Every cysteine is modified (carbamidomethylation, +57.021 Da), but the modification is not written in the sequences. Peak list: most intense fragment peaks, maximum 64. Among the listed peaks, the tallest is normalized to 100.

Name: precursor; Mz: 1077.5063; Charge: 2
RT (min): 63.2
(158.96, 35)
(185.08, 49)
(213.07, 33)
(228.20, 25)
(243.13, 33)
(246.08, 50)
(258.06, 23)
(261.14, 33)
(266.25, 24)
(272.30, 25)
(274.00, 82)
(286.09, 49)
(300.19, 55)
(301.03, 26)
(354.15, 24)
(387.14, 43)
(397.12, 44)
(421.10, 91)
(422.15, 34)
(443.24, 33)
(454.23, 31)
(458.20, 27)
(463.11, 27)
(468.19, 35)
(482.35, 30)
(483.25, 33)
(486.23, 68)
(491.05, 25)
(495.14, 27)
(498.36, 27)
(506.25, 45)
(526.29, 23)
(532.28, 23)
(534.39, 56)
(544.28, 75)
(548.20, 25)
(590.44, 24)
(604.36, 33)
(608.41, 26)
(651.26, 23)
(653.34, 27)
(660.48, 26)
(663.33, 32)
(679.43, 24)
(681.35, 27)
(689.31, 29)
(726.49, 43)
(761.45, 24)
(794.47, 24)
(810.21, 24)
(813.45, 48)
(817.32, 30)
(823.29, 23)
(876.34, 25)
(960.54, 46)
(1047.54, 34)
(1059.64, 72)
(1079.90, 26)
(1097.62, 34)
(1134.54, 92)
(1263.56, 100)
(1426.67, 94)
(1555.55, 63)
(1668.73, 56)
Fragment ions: W immonium = 158.96 | a2 = 185.08 | b2 = 213.07 | y2-17 = 266.25 | a3 = 272.30 | b3 = 300.19 | y3 = 354.15 | a4 = 458.20 | b4-18 = 468.19 | y4 = 483.25 | b4 = 486.23 | y6 = 726.49 | y7 = 813.45 | y8 = 960.54 | y9 = 1047.54 | y10 = 1134.54 | y11 = 1263.56 | y12 = 1426.67 | y13 = 1555.55 | y14 = 1668.73
Top hit: IVSWLEYESSFSNEEAQK(+8.01) (prob. 99%)
PTMs: a heavy SILAC label on K18
Error: -3.0 ppm
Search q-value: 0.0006
From protein: Peptidyl-prolyl cis-trans isomerase FKBP4 (FKBP4, Q02790)
Protein's organism: Homo sapiens
Measured neutral mass: 2152.998 Da
Order taken from the database: I1-V2, N13-E14, A16-K18

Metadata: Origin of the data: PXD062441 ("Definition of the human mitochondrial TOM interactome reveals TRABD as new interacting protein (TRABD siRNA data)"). The sample under study is from Homo sapiens. Recorded for this sample: strain: HEK293 Flp-In T-REx; material: whole cell lysate; medium: SILAC DMEM high glucose with 10% dialyzed FBS; time: 72 h after siRNA transfection; silac mix: TRABD siRNA versus non-targeting siRNA. The protease used was trypsin. Setup: Orbitrap Ascend, HCD. Fragment tolerance: 0.5 m/z.